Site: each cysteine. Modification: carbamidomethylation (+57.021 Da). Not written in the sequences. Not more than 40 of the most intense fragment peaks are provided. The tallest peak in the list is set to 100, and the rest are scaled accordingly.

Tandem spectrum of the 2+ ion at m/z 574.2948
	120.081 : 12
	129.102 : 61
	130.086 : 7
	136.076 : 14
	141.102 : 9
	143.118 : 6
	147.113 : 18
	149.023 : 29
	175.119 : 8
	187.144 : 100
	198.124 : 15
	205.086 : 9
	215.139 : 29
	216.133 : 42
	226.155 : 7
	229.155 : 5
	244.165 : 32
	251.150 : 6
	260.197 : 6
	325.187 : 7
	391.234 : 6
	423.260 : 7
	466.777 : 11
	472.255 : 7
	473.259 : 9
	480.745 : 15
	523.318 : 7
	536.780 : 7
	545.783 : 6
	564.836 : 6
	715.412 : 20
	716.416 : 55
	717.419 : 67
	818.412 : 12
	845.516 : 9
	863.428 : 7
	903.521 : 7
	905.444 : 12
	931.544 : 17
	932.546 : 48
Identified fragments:
m/z 147.11: y1+ +K
m/z 260.20: y2+ +L
m/z 423.26: y3+ +Y
m/z 818.41: y6+ +YMT
m/z 905.44: y7+ +S
m/z 129.10: y1-H2O+
m/z 130.09: y1-NH3+
m/z 136.08: imm. Y
Match: K[GG]SYMTYLK - 90%
Modifications: a diglycine remnant of ubiquitin on K1
Formula: C52H82N12O15S
Calculated mass: 1146.5743 Da
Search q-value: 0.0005
Protein's organism: Phaffia rhodozyma
Neutral mass: 1146.575 Da
Order taken from the database: Y3-T5

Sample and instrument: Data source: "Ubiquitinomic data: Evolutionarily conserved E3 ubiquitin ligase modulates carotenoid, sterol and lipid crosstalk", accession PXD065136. Source organism: Phaffia rhodozyma. Conditions of this sample: strain: CBS 6938; material: cells; time: 12 h culture; extract: K-ε-GG ubiquitin remnant peptide enrichment. The digestion used trypsin. For these measurements the instrument was Q Exactive HF-X and fragmentation was done by HCD.